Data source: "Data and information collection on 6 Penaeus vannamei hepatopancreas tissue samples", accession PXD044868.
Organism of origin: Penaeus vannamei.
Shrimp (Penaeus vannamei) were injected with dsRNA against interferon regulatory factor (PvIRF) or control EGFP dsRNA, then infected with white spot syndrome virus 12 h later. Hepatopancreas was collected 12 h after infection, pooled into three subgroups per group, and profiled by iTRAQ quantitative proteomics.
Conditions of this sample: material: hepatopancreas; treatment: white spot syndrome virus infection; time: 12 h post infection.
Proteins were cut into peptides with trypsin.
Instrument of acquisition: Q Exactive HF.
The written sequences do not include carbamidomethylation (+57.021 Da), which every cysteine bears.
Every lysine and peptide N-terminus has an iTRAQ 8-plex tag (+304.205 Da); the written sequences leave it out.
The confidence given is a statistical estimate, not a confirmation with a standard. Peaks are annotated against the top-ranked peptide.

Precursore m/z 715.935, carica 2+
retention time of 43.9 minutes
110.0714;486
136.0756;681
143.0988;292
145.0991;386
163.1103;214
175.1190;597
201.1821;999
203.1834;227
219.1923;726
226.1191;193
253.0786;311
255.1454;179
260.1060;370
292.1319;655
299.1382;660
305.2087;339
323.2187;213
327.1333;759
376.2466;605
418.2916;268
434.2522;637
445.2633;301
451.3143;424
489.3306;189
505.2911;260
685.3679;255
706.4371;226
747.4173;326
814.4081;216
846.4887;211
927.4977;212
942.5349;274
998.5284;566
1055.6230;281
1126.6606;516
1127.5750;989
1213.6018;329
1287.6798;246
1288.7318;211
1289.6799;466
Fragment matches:
* 175.1190 = y1+ +R
* 942.5349 = y9+
* 1055.6230 = y10+ +L
* 376.2466 = b1+ +A
* 489.3306 = b2+ +L
* 255.1454 = y2-NH3+
* 434.2522 = y8-H2O++
Hits: {"ALGLISVSNPR": "tentative, 60%"}